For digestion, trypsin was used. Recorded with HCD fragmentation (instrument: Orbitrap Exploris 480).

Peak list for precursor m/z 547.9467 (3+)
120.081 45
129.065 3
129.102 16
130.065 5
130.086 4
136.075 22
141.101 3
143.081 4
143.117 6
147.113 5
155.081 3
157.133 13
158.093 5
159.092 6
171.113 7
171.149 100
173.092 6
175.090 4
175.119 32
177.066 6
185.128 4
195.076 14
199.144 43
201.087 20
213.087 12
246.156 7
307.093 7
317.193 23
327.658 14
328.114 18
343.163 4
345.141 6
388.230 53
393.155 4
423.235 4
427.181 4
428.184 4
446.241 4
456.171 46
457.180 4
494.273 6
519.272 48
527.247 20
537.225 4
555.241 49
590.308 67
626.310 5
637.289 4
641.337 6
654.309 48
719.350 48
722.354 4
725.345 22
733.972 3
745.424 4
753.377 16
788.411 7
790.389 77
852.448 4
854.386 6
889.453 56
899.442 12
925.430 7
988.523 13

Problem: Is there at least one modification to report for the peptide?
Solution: None to report.

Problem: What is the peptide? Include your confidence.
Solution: VVPDDQVVAEAMAAAR
Posterior probability: 0.99

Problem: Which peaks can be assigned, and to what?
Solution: 143.081: internal AA; 143.117: internal VA-CO; 158.093: y1-NH3; 171.113: internal VA; 171.149: a2; 173.092: internal AE-CO; 175.119: y1; 199.144: b2; 201.087: internal AE; 213.087: internal PD; 246.156: y2; 317.193: y3; 328.114: internal PDD; 343.163: internal DQV; 388.230: y4; 427.181: internal VPDD; 456.171: internal PDDQ; 519.272: y5; 555.241: internal PDDQV; 590.308: y6; 626.310: a6; 637.289: b6-NH3; 654.309: b6; 719.350: y7; 722.354: y14++; 753.377: b7; 790.389: y8; 852.448: b8; 889.453: y9; 988.523: y10

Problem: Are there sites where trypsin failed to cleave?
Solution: Missed cleavages: none.